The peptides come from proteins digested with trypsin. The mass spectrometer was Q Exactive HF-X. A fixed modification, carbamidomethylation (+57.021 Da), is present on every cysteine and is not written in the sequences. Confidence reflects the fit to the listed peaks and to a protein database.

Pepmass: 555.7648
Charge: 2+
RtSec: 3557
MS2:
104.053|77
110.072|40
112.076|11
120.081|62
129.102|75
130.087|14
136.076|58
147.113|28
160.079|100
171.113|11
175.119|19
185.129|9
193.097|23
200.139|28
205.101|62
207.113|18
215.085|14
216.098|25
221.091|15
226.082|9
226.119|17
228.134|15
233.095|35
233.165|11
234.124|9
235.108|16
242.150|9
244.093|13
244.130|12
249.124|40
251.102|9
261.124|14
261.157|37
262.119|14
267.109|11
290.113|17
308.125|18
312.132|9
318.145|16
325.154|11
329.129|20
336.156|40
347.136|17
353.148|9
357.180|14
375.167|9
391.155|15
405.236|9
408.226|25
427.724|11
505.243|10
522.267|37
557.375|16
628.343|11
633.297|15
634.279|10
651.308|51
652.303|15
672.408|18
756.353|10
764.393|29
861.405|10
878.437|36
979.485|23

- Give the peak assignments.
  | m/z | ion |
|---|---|
| 147.113 | y1+ |
| 261.157 | y2+ |
| 408.226 | y3+ |
| 522.267 | y4+ |
| 651.308 | y5+ |
| 764.393 | y6+ |
| 878.437 | y7+ |
| 979.485 | y8+ |
| 233.095 | b2+ |
| 347.136 | b3+ |
| 129.102 | y1-H2O+ |
| 130.087 | y1-NH3+ |
| 244.130 | y2-NH3+ |
| 505.243 | y4-NH3+ |
| 633.297 | y5-H2O+ |
| 634.279 | y5-NH3+ |
| 861.405 | y7-NH3+ |
| 215.085 | b2-H2O+ |
| 329.129 | b3-H2O+ |
| 205.101 | a2+ |
| 200.139 | internal NI-CO |
| 216.098 | internal TN |
| 226.082 | internal EN-H2O |
| 228.134 | internal NI |
| 234.124 | internal NF-CO |
| 244.093 | internal EN |
| 262.119 | internal NF |
| 104.053 | immonium M |
| 120.081 | immonium F |

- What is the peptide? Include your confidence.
    MTNIENFNK | 99%

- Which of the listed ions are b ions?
  b2 and b3.

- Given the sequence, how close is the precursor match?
  Calculation gives m/z 555.7660, hence an error of -2.2 ppm.

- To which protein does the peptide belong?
  Calponin-homology (CH) domain-containing protein (DPMN_010357, A0A9D4S1G5, Dreissena polymorpha), residues 98 to 106.